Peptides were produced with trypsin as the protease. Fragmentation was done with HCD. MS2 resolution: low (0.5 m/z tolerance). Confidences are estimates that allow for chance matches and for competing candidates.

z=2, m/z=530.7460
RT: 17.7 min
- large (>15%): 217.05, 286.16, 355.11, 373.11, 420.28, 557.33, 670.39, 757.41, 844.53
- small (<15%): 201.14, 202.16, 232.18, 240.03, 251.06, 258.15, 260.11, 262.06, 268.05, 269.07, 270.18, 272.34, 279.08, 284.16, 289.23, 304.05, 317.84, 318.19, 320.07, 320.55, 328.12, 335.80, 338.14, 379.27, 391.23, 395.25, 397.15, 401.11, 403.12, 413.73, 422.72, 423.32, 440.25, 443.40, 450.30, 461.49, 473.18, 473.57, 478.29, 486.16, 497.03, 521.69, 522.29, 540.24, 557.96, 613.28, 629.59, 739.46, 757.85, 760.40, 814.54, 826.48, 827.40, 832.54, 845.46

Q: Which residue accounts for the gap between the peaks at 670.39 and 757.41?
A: Peak-to-peak difference 87.02; matches serine (S), residue mass 87.03.

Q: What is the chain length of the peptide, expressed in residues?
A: The peptide has 9 residues.

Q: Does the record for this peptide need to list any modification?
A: The answer is no.

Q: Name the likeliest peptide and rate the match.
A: DTSSLHMNR (prob. 0.99)

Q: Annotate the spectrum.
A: b2 217.05, y4^2 279.08, b3-18 286.16, y2 289.23, y5^2 335.80, b4-18 373.11, y6^2 379.27, b4 391.23, y3 420.28, y7^2 422.72, y4-17 540.24, y4 557.33, y5 670.39, y6-18 739.46, y6 757.41, y7-18 826.48, y7-17 827.40, y7 844.53, y7 13C 845.46

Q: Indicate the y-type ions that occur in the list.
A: y2, y3, y4, y5, y6 and y7.